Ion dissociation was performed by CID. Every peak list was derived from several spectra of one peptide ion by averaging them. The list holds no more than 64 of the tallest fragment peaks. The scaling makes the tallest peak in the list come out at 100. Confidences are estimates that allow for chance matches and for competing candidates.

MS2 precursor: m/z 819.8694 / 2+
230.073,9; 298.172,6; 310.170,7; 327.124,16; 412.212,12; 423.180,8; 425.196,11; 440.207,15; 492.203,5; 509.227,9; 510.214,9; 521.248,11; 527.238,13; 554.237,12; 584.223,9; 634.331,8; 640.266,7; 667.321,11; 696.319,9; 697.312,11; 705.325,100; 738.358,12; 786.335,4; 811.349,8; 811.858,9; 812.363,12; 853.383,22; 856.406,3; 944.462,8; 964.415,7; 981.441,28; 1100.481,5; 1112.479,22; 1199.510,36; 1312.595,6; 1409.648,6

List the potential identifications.
DNPLSMQDALEDYK, confident, 99%

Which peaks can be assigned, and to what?
705.325 [y12²⁺]; 1199.510 [y10]; 981.441 [y8]; 853.383 [y7]; 1112.479 [y9]; 327.124 [b3]; 440.207 [b4]; 527.238 [b5]; 554.237 [y4]; 412.212 [a4]; 812.363 [p-NH3²⁺ M+2]; 738.358 [y6]; 667.321 [y5]; 425.196 [y3]; 509.227 [b5-H2O]; 811.858 [p-NH3²⁺ M+1]; 230.073 [b2]; 510.214 [b5-NH3]; 696.319 [y12-H2O²⁺]; 811.349 [p-NH3²⁺]; 423.180 [b4-NH3]; 310.170 [y2]; 640.266 [b6-H2O]; 964.415 [y8-NH3]; 298.172 [int(PLS)]; 1409.648 [y12]; 1312.595 [y11]; 786.335 [b7]

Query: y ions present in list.
y2, y3, y4, y5, y6, y7, y8, y9, y10, y11 and y12.